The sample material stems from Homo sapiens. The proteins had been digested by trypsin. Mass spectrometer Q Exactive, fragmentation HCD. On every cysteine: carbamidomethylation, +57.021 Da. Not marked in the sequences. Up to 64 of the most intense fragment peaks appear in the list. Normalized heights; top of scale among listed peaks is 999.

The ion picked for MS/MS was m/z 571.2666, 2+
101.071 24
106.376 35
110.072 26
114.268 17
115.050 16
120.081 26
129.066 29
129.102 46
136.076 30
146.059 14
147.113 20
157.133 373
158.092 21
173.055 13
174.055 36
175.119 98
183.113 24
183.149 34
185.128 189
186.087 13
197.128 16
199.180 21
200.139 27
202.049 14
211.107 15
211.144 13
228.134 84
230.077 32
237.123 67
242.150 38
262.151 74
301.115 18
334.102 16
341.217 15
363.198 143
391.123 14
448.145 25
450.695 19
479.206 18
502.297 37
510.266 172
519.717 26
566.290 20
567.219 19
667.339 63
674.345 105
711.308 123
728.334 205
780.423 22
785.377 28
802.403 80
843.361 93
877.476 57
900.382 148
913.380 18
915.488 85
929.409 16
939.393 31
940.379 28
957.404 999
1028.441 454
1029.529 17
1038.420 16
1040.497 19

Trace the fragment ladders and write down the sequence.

Precursor (2+) at m/z 571.2666: neutral mass 1140.519 Da.

Reading the y ions from the C-terminus, with water plus a proton (19.018) as the start:
y1 175.119: +156.101 = R
y2 262.151: +87.032 = S
y3 363.198: +101.047 = T
y4 510.266: +147.068 = F
y(n) 728.334: +218.068 = a gap, perhaps A + M(+15.99), or M + S
y(n) 843.361: +115.027 = D
y(n) 900.382: +57.021 = G
y(n) 957.404: +57.022 = G
y(n) 1028.441: +71.037 = A
From the end of the y ladder to the whole peptide (MH+): 113.08 = L/I

b series (read from the N-terminus; start 1.007, a proton):
b2 185.128: +184.121 = a gap, perhaps A + L/I
b3 242.150: +57.022 = G

These singly charged ions give only part of the sequence: LAGGD[218.068 Da]FTSR. L stands for leucine or isoleucine, which have the same mass.

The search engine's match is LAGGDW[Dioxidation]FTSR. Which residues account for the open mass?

The gap of 218.068 is W[Dioxidation], calculated 218.069.
The peptide's calculated mass is 1140.520 Da.

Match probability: 0.90
Interpreted peaks:
int AG-CO: 101.07
int GG: 115.05
imm F: 120.08
int AG: 129.07
a2: 157.13
y1-NH3: 158.09
int GD: 173.06
y1: 175.12
b2: 185.13
int AGG: 186.09
int GGD: 230.08
b3: 242.15
y2: 262.15
int AGGD: 301.12
int DW[Dioxidation]: 334.10
y3: 363.20
int GDW[Dioxidation]: 391.12
int GGDW[Dioxidation]: 448.15
y7²⁺: 450.70
y8²⁺: 479.21
y4: 510.27
y5-NH3: 711.31
y5: 728.33
y6: 843.36
y7: 900.38
y8-H2O: 939.39
y8-NH3: 940.38
y8: 957.40
y9: 1028.44